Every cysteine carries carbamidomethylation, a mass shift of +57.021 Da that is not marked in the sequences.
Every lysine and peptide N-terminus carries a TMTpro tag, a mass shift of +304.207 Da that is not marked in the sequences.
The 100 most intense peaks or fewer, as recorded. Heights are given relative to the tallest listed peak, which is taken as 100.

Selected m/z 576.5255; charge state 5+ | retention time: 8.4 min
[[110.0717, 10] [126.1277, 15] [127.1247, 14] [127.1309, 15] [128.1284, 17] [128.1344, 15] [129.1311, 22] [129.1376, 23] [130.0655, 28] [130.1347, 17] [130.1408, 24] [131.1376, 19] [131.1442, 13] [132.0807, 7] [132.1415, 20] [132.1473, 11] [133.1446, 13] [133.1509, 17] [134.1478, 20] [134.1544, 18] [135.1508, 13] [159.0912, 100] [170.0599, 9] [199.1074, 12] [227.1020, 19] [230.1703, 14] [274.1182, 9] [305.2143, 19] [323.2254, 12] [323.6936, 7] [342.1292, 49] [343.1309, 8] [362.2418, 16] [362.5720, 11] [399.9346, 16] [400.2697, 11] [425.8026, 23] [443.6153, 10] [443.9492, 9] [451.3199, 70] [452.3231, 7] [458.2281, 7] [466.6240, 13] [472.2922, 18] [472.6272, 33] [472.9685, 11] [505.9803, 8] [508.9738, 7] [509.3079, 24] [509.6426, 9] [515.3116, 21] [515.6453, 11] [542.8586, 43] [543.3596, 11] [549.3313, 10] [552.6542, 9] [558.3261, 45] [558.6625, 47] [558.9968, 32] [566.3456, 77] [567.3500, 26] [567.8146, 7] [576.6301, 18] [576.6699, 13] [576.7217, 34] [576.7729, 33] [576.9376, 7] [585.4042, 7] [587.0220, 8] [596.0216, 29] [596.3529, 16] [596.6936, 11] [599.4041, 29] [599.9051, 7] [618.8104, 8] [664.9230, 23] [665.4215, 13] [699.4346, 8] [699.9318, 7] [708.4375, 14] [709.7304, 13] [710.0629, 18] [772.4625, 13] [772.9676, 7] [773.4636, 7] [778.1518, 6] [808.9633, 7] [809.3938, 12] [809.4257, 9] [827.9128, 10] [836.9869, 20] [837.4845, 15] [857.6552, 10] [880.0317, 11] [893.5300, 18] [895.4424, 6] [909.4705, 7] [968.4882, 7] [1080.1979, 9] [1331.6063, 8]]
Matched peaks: 451.3199 y1, 566.3456 y2, 425.8026 b2++, 542.8586 b4++, 362.2418 b4+++, 599.4041 b5++, 399.9346 b5+++, 664.9230 b6++, 443.6153 b6+++, 708.4375 b7++, 472.6272 b7+++, 772.4625 b8++, 515.3116 b8+++, 836.9869 b9++, 558.3261 b9+++, 893.5300 b10++, 596.0216 b10+++, 709.7304 b13+++, 699.4346 b7-H2O++, 199.1074 int PE-CO, 227.1020 int PE, 342.1292 int PED, 110.0717 immonium H, 159.0912 immonium W, 305.2143 whole tag, 126.1277 tag reporter, 127.1247 tag reporter, 127.1309 tag reporter, 128.1284 tag reporter, 128.1344 tag reporter, 129.1311 tag reporter, 129.1376 tag reporter, 130.1347 tag reporter, 130.1408 tag reporter, 131.1376 tag reporter, 131.1442 tag reporter, 132.1415 tag reporter, 132.1473 tag reporter, 133.1446 tag reporter, 133.1509 tag reporter, 134.1478 tag reporter, 134.1544 tag reporter, 135.1508 tag reporter, 343.1309 int PED isotope, 400.2697 b5+++ isotope, 443.9492 b6+++ isotope, 452.3231 y1 isotope, 515.6453 b8+++ isotope, 543.3596 b4++ isotope, 558.6625 b9+++ isotope, 558.9968 b9+++ 2nd isotope, 567.3500 y2 isotope, 596.3529 b10+++ isotope, 599.9051 b5++ isotope, 665.4215 b6++ isotope, 699.9318 b7-H2O++ isotope, 710.0629 b13+++ isotope, 772.9676 b8++ isotope, 773.4636 b8++ 2nd isotope, 837.4845 b9++ isotope
Suggested sequence: IKPHLMSQELPEDWDK [almost certain]
PTMs: only the fixed ones
Mass error: +1.1 ppm
Share of listed intensity explained: 74%
Bonds covered: 11 of 15
Source protein: Protein disulfide-isomerase (P4HB, P07237)
Species: Homo sapiens
Neutral mass: 2877.591 Da
Residues the ladder does not order: I1-K2, P3-H4, P11-D13

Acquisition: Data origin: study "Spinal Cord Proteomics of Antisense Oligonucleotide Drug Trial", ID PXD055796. The sample was obtained from Homo sapiens. Conditions of this sample: run type: fraction series; material: spinal cord tissue; extract: high-pH reversed-phase peptide fraction; fraction: 06. Proteolysis: trypsin. Tandem mass spectra were obtained on Orbitrap Astral by means of HCD fragmentation.